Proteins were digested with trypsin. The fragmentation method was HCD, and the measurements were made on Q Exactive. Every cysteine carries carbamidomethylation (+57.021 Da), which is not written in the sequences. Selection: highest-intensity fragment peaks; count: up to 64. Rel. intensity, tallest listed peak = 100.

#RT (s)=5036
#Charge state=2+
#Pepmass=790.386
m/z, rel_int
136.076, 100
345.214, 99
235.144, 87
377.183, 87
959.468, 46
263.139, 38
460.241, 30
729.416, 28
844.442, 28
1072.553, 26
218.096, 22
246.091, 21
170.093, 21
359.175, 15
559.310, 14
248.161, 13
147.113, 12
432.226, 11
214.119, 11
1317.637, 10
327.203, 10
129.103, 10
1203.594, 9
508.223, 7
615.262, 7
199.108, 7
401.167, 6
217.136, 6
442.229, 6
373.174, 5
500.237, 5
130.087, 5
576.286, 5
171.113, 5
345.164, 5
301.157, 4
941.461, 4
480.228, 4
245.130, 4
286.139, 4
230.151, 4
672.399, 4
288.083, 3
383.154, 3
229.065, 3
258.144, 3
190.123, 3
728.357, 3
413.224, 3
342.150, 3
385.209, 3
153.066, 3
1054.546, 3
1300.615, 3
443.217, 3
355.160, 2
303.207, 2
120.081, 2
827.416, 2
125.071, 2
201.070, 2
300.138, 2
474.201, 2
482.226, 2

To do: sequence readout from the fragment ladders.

For the precursor at m/z 790.386 in charge state 2+, the neutral mass is 1578.757 Da.

y ions read from the C-terminal end; the starting point is water plus a proton (19.018):
y1 147.113: +128.095 = K
y2 248.161: +101.048 = T
y3 345.214: +97.053 = P
y4 460.241: +115.027 = D
y5 559.310: +99.069 = V
y6 672.399: +113.089 = L/I
y7 729.416: +57.017 = G
y8 844.442: +115.026 = tentatively D
y9 959.468: +115.026 = D
y10 1072.553: +113.085 = L/I
y11 1203.594: +131.041 = M
y12 1317.637: +114.043 = N
Mass difference, last y ion to MH+: 262.13 = possibly V + Y

Starting from a proton (1.007), the b series reads from the N-terminus:
b2 263.139: +262.132 = possibly V + Y
b3 377.183: +114.044 = N
b4 508.223: +131.040 = M

That gives {262.132}NMLD{115.026}GLVDPTK; these steps do not settle the rest. L = Leu or Ile.

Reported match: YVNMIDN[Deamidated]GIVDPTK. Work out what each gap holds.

YV accounts for the 262.132 gap (calc. 262.132).
N[Deamidated] accounts for the 115.026 gap (calc. 115.027).
Calculated mass 1578.760 Da; observed 1578.757 Da.

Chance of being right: 99%
Peak assignments: Y immonium (136.076); y3 (345.214); a2 (235.144); b3 (377.183); y9 (959.468); b2 (263.139); y4 (460.241); y7 (729.416); y8 (844.442); y10 (1072.553); int(NM-CO) (218.096); int(NM) (246.091); b3-H2O (359.175); y5 (559.310); y2 (248.161); y1 (147.113); int(VN) (214.119); y12 (1317.637); y3-H2O (327.203); y1-H2O (129.103); y11 (1203.594); b4 (508.223); int(PT) (199.108); int(IDN[Deamidated]G) (401.167); y4-H2O (442.229); y1-NH3 (130.087); int(GI) (171.113); y9-H2O (941.461); a4 (480.228); b2-H2O (245.130); int(N[Deamidated]GI) (286.139); y2-H2O (230.151); y6 (672.399); int(DN[Deamidated]G) (288.083); int(N[Deamidated]GIV) (385.209); y10-H2O (1054.546); y12-NH3 (1300.615); y4-NH3 (443.217); y8-NH3 (827.416); int(NMID) (474.201)